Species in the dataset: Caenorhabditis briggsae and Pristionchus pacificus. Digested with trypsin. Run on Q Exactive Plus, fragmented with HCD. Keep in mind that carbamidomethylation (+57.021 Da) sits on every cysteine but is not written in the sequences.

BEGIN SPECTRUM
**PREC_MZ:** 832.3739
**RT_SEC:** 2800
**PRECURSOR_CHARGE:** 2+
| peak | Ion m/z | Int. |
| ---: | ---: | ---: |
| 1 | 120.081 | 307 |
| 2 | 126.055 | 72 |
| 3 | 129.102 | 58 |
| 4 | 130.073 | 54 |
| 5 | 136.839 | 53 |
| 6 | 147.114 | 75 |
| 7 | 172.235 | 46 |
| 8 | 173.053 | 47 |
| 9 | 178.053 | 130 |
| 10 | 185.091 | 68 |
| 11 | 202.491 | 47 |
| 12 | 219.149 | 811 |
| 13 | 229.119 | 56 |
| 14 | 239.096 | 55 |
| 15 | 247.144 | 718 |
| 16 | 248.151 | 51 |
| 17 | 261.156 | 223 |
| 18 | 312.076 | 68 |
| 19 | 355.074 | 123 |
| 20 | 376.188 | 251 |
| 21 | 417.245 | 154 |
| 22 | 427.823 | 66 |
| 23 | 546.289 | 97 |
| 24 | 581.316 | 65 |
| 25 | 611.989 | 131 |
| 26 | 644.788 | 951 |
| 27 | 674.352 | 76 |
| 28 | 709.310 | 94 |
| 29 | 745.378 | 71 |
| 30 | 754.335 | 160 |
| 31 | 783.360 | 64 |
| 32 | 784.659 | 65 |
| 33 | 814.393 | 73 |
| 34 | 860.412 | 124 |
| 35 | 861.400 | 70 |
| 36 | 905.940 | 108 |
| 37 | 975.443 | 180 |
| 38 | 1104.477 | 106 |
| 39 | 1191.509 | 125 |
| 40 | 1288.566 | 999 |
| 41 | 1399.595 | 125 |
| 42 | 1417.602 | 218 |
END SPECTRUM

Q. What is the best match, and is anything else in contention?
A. {"FVEPSEDDAQEGVNK": "confident, 99%"}

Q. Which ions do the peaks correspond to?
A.
mz,ion
120.081,imm(F)
129.102,y1-H2O
147.114,y1
185.091,int. PS
219.149,a2
229.119,int. VE
247.144,b2
261.156,y2
376.188,b3
417.245,y4
546.289,y5
644.788,y12 2+
674.352,y6
709.310,y13 2+
745.378,y7
860.412,y8
975.443,y9
1104.477,y10
1191.509,y11
1288.566,y12
1399.595,y13-H2O
1417.602,y13

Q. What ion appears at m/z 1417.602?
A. At m/z 1417.602: y13, corresponding to the last 13 residues (EPSEDDAQEGVNK), charge 1+.

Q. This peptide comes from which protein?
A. Tryptophan 2,3-dioxygenase (WBGene00104034, A0A2A6CI11, Pristionchus pacificus), residues 27 to 41.